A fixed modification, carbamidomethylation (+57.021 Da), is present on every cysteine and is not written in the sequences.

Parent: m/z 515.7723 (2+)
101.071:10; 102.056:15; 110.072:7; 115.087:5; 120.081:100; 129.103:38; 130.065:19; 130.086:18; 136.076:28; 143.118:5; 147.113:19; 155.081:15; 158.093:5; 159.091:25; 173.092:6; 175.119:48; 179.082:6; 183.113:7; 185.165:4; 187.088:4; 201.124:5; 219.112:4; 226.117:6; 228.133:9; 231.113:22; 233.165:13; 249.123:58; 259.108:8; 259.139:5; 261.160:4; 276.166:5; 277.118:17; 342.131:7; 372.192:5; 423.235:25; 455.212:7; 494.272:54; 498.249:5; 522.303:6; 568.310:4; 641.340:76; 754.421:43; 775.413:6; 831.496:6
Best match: EFLFAFTR 0.99
Modifications: none
Chemical formula: C51H71N11O12
Mass error: +1.6 ppm
Matched intensity: 62%
Order taken from the database: E1-F2
Matched peaks: 102.056 a1; 120.081 imm(F); 158.093 y1-NH3; 175.119 y1; 219.112 FA internal; 233.165 FL-CO internal; 249.123 a2; 259.108 b2-H2O; 259.139 y2-NH3; 261.160 FL internal; 276.166 y2; 277.118 b2; 372.192 b3-H2O; 423.235 y3; 494.272 y4; 641.340 y5; 754.421 y6

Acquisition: Protease for the digest: trypsin. These spectra were measured on Q Exactive.